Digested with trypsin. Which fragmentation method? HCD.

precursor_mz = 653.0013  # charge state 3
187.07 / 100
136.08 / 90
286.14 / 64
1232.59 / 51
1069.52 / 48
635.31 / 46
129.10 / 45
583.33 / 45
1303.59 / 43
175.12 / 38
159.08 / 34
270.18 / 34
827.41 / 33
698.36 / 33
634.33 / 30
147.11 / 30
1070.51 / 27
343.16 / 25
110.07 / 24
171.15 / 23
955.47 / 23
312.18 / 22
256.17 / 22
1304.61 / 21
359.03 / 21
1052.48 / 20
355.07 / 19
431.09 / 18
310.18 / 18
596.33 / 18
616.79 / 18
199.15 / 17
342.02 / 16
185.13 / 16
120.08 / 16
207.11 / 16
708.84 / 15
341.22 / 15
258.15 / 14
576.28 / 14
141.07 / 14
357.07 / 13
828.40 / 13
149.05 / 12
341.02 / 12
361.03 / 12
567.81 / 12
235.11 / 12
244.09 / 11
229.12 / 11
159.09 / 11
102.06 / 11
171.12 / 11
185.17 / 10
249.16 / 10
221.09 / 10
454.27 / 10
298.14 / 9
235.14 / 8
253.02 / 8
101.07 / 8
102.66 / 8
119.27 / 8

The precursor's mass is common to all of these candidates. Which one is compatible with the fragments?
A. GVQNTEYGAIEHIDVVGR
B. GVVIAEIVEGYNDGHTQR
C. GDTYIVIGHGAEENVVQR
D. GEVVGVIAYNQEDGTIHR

GEVVGVIAYNQEDGTIHR, option D.

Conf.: confident
Annotated peaks: Imm-Q = 101.07, Imm-E = 102.06, Imm-H = 110.07, Imm-Y = 136.08, a2 = 159.08, internal-VV-28 = 171.15, y1 = 175.12, internal-IA = 185.13, b2 = 187.07, internal-VV = 199.15, internal-AY-28 = 207.11, internal-EV = 229.12, internal-AY = 235.11, internal-VVG = 256.17, a3 = 258.15, internal-GVI = 270.18, b3 = 286.14, y2 = 312.18, internal-GVIA = 341.22, y5 = 583.33, y10^2 = 616.79, y6 = 698.36, y12^2 = 708.84, y7 = 827.41, y8 = 955.47, y9-17 = 1052.48, y9 = 1069.52, y11 = 1303.59